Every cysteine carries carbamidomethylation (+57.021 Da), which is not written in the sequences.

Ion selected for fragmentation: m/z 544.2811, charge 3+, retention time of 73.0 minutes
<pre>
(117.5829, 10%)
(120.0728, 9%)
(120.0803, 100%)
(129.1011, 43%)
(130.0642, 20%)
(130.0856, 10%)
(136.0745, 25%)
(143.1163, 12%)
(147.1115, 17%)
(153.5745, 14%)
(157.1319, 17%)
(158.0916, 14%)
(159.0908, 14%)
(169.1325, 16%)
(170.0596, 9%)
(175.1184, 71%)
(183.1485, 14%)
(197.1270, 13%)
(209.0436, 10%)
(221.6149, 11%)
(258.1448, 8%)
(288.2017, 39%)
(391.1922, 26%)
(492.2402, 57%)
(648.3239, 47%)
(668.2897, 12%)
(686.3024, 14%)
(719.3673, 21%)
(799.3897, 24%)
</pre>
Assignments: [(175.1184, "y1"), (391.1922, "y3"), (492.2402, "y4"), (648.3239, "y6"), (719.3673, "y7"), (686.3024, "b6"), (799.3897, "b7"), (158.0916, "y1-NH3"), (668.2897, "b6-H2O"), (258.1448, "int GVT"), (120.0803, "imm. F"), (159.0908, "imm. W")]
Suggested sequence: GWFHSALLAGVTTDR
Confidence: confident, 99%
Modified residues: none
Theoretical neutral mass: 1629.8263 Da
Precursor error: -3.0 ppm
Share of listed intensity explained: 59%
Backbone bonds with an ion: 7 of 14
From protein: Isoleucine--tRNA ligase (ileS, A0A0K2G8W7)
Species: Nitrospira moscoviensis
Measured neutral mass: 1629.821 Da
Order taken from the database: G1-A6, G10-V11, T13-D14

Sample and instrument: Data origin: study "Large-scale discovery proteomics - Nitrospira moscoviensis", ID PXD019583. The sample material stems from Nitrospira moscoviensis. Conditions of this sample: run type: fraction series; strain: M-1; genome: NZ_CP011801.1; material: cells; medium: NOB mineral salts medium with nitrite; setting: membrane bioreactor, steady state; extract: soluble protein fraction, high pH reversed-phase fractionated; fraction: high pH fraction 8. The proteins had been digested by trypsin. Run on Q Exactive.